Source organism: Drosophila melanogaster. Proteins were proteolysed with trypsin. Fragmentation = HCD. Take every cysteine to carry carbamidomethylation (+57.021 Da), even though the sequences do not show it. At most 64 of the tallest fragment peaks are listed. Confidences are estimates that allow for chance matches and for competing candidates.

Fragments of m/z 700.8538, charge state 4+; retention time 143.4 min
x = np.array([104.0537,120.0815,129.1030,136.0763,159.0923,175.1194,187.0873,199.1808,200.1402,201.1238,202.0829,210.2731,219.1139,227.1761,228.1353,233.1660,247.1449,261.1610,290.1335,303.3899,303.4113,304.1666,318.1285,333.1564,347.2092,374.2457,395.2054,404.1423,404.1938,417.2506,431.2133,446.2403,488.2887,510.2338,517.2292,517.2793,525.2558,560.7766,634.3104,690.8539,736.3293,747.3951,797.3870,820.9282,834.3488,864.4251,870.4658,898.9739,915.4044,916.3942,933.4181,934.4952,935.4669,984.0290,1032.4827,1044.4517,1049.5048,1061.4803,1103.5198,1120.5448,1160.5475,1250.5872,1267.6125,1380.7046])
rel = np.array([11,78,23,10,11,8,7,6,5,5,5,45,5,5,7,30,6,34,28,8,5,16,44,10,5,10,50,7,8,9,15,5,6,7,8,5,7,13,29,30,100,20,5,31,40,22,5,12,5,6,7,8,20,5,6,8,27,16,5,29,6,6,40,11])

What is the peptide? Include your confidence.
MWISNSDVAGVFLIFANAKPEDGYR (high, 99%)

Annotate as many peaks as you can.
imm. M (104.0537), imm. F (120.0815), imm. Y (136.0763), imm. W (159.0923), y1 (175.1194), int. LI-CO (199.1808), int. AK (200.1402), int. IS (201.1238), int. SN (202.0829), int. FA (219.1139), int. LI (227.1761), int. VAG (228.1353), int. FL-CO (233.1660), int. VF (247.1449), int. FL (261.1610), a2 (290.1335), int. GVF (304.1666), b2 (318.1285), int. FAN (333.1564), int. FLI (374.2457), y3 (395.2054), int. SNSD (404.1423), int. FANA (404.1938), int. GVFL (417.2506), b3 (431.2133), int. IFAN (446.2403), y4 (510.2338), y9++ (525.2558), y10++ (560.7766), y11++ (634.3104), y12++ (690.8539), y6 (736.3293), y13++ (747.3951), y14++ (820.9282), b7 (834.3488), y7 (864.4251), y15++ (870.4658), y16++ (898.9739), b8-H2O (915.4044), b8-NH3 (916.3942), b8 (933.4181), y17++ (934.4952), y8 (935.4669), y18++ (984.0290), y9-NH3 (1032.4827), b10-NH3 (1044.4517), y9 (1049.5048), b10 (1061.4803), y10-NH3 (1103.5198), y10 (1120.5448), b11 (1160.5475), y11-NH3 (1250.5872), y11 (1267.6125), y12 (1380.7046)

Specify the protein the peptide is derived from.
Short/branched chain specific acyl-CoA dehydrogenase, mitochondrial (CG3902, Q95U46), residues 186 to 210 (other genes whose proteins hold it: 1).